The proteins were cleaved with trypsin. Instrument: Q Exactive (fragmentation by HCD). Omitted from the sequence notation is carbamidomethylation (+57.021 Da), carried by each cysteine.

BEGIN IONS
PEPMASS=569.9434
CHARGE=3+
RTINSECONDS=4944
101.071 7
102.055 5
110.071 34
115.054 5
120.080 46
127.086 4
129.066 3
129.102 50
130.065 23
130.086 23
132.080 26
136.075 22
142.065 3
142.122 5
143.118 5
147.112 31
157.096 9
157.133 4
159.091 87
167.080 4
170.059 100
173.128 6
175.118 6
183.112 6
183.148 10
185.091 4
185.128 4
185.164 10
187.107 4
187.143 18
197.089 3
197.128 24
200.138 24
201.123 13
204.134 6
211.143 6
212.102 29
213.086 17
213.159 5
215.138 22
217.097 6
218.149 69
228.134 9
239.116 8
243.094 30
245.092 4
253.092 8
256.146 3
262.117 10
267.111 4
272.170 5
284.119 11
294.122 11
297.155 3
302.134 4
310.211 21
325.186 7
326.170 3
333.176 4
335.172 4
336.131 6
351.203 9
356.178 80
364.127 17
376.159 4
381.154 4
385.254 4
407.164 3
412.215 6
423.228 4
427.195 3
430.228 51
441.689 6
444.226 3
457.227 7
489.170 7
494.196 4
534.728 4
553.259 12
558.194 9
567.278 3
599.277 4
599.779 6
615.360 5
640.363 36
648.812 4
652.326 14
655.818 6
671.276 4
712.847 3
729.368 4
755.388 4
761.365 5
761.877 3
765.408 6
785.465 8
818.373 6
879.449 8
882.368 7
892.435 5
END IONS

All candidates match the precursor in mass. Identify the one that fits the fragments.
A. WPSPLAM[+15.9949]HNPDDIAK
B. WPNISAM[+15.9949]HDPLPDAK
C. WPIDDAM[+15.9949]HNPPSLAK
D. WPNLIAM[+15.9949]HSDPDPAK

WPNISAM[+15.9949]HDPLPDAK, labeled B.

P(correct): 0.99
Assigned peaks: 147.112: y1; 218.149: y2; 333.176: y3; 430.228: y4; 640.363: y6; 755.388: y7; 892.435: y8; 599.277: y11++; 655.818: y12++; 712.847: y13++; 761.365: y14++; 534.728: b9++; 129.102: y1-H2O; 130.086: y1-NH3; 200.138: y2-H2O; 201.123: y2-NH3; 412.215: y4-H2O; 567.278: y11-CH4SO++; 729.368: y14-CH4SO++; 381.154: b3-NH3; 256.146: a2; 325.186: int. PNI; 326.170: int. DPL; 110.071: imm H; 159.091: imm W